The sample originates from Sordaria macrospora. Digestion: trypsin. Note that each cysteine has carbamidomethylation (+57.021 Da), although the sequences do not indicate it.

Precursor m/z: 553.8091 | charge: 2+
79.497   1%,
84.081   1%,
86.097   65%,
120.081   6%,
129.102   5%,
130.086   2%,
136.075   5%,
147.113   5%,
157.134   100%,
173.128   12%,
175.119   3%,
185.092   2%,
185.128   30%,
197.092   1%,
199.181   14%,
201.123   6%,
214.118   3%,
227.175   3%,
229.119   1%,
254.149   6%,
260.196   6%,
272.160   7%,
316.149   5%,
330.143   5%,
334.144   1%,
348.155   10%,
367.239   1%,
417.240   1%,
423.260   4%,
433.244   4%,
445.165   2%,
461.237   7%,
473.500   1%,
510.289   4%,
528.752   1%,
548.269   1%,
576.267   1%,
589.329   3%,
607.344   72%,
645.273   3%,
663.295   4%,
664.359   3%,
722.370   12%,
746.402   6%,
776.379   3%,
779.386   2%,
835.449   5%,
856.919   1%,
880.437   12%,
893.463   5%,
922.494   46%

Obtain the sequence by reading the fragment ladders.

Neutral precursor mass: 1105.604 Da, from m/z 553.8091 at charge 2+.

y ladder, starting at 19.018 for water plus a proton, read from the C-terminus:
y1 147.113: +128.095 = K
y2 260.196: +113.083 = L/I
y3 423.260: +163.064 = Y
y4 510.289: +87.029 = S
y5 607.344: +97.055 = P
y6 722.370: +115.026 = D
y7 835.449: +113.079 = L/I
y8 922.494: +87.045 = S
What remains between the final y ion and the whole peptide (MH+)? 184.12 = a gap that could be A + L/I

The b-ion series, read from the N-terminus, with a start of 1.007 (one proton):
b2 185.128: +184.121 = a gap that could be A + L/I
b3 272.160: +87.032 = S

Result: <184.121>SLDPSYLK, incomplete where a mass is shown. I and L are not distinguished.

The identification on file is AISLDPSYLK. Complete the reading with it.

- AI: calculated 184.121, observed 184.121
Total: 1105.602 Da calculated, 1105.604 Da from the precursor.

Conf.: 0.99
Fragment matches: y1 (147.113) | y2 (260.196) | y3 (423.260) | y4 (510.289) | y5 (607.344) | y6 (722.370) | y7 (835.449) | y8 (922.494) | b2 (185.128) | b3 (272.160) | y1-H2O (129.102) | y1-NH3 (130.086) | y5-H2O (589.329) | b3-H2O (254.149) | a2 (157.134) | internal IS-CO (173.128) | internal PS (185.092) | internal IS (201.123) | internal LD (229.119) | internal SLD (316.149) | internal PSY-H2O (330.143) | internal PSY (348.155) | internal PSYL (461.237) | immonium K-NH3 (84.081) | immonium L/I (86.097) | immonium Y (136.075)